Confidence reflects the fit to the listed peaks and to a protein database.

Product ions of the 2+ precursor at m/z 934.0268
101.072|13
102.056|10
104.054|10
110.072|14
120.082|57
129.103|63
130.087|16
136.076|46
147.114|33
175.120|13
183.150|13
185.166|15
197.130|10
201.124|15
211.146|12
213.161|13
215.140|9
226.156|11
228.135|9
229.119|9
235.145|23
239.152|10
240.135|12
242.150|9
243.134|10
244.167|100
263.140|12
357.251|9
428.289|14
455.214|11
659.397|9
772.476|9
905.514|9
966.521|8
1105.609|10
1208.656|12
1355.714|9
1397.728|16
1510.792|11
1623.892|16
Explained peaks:
* 147.11 = y1
* 244.17 = y2
* 357.25 = y3
* 966.52 = y8
* 1208.66 = y10
* 1355.71 = y11
* 659.40 = b6
* 772.48 = b7
* 1105.61 = b10
* 1397.73 = b12
* 1510.79 = b13
* 1623.89 = b14
* 129.10 = y1-18
* 130.09 = y1-17
* 226.16 = y2-18
* 239.15 = b2-18
* 240.14 = b2-17
* 183.15 = int. IP-28
* 211.15 = int. IP
* 215.14 = int. LE-28
* 242.15 = int. QL
* 243.13 = int. LE
* 101.07 = immonium Q
* 102.06 = immonium E
* 120.08 = immonium F
* 136.08 = immonium Y
Plausible peptides:
1. KQLAAFLEGFYEIIPK, 0.99
Elemental formula: C91H139N19O23
Calculated monoisotopic mass: 1866.0291 Da
Protein: E3 ubiquitin-protein ligase HUWE1 (HUWE1, Q7Z6Z7)
Residues: 4221-4236
Precursor neutral mass: 1866.039 Da
Residues the ladder does not order: K1-A5, G9-F10, Y11-E12

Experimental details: Species of origin: Homo sapiens. The sample: material: cell line; strain: TYKNU. The peptides come from proteins digested with trypsin. Frag. method: HCD.